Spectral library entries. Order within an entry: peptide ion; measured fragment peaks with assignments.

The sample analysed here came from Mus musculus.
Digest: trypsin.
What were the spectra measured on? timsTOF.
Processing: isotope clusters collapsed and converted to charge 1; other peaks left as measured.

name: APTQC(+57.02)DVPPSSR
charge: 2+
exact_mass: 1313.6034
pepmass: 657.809
mass: [101.072,110.072,120.081,129.102,130.086,136.076,141.102,143.118,147.113,169.097,171.113,175.120,186.124,199.108,215.139,216.097,221.128,240.133,242.151,242.186,250.119,255.097,257.160,258.144,270.181,275.171,298.137,326.135,383.266,388.255,426.247,487.324,497.283,511.325,543.289,622.292,640.397,642.354,917.408,1208.544]
i: [17,25,10,42,8,21,16,43,27,12,7,24,7,9,7,10,12,7,15,67,32,8,15,24,100,37,9,13,43,91,7,10,15,7,51,7,7,9,19,12]
label: ["immonium Q",null,null,null,null,null,"a(2)",null,null,"b(2)",null,"y(1)",null,null,null,null,null,null,"a(3)",null,null,null,null,null,null,null,null,null,null,null,null,null,null,null,"y(5)","y(11)(2+)",null,"y(6)","y(8)",null]
Est. probability: 99%